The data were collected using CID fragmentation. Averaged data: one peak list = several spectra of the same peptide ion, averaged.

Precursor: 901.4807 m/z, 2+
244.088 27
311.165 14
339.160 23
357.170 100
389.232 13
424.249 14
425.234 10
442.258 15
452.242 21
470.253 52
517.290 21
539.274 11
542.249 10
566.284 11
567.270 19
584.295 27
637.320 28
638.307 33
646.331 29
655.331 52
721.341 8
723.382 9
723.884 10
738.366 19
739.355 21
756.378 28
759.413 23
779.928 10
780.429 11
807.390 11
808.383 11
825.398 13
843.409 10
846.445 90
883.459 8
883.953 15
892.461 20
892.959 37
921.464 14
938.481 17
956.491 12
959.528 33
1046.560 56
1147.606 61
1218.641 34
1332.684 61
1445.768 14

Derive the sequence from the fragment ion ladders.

The precursor appears at m/z 901.4807 with charge 2+; its neutral mass is 1800.947 Da.

In the y series, reading runs from the C-terminus and begins at water plus a proton (19.018):
y? 389.232: +370.214 = a stretch that the mass alone does not identify
y? 517.290: +128.058 = Q
y? 646.331: +129.041 = E
y? 759.413: +113.082 = L/I
y? 846.445: +87.032 = S
y? 959.528: +113.083 = L/I
y? 1046.560: +87.032 = S
y? 1147.606: +101.046 = T
y? 1218.641: +71.035 = A
y? 1332.684: +114.043 = N
y? 1445.768: +113.084 = L/I
Taking the last y ion from MH+ leaves 356.19 = a stretch that the mass alone does not identify

The b-ion series, read from the N-terminus, with a start of 1.007 (one proton):
b2 244.088: +243.081 = a gap consistent with D + Q, or E + N
b3 357.170: +113.082 = L/I
b4 470.253: +113.083 = L/I
b5 584.295: +114.042 = N
b6 655.331: +71.036 = A
b7 756.378: +101.047 = T
b8 843.409: +87.031 = S
b9 956.491: +113.082 = L/I

Putting the steps together: (243.081 Da)LLNATSLSLEQ(370.214 Da). This is not a full sequence. L stands for leucine or isoleucine, which have the same mass.

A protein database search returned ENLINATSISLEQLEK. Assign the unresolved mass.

EN weighs 243.086, for the gap of 243.081.
LEK weighs 370.222, for the gap of 370.214.
The peptide's calculated mass is 1800.947 Da.

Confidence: 99%
Fragment ions: b2 = 244.088; b3-H2O = 339.160; b3 = 357.170; y3 = 389.232; a4 = 442.258; b4-H2O = 452.242; b4 = 470.253; y4 = 517.290; b5-H2O = 566.284; b5-NH3 = 567.270; b5 = 584.295; b6-H2O = 637.320; b6-NH3 = 638.307; y5 = 646.331; b6 = 655.331; y13(2+) = 723.382; y13(2+) isotope = 723.884; b7-H2O = 738.366; b7-NH3 = 739.355; b7 = 756.378; y6 = 759.413; y14(2+) = 779.928; y14(2+) isotope = 780.429; b8-H2O = 825.398; b8 = 843.409; y7 = 846.445; parent-H2O(2+) = 892.461; parent-NH3(2+) = 892.959; b9-H2O = 938.481; b9 = 956.491; y8 = 959.528; y9 = 1046.560; y10 = 1147.606; y11 = 1218.641; y12 = 1332.684; y13 = 1445.768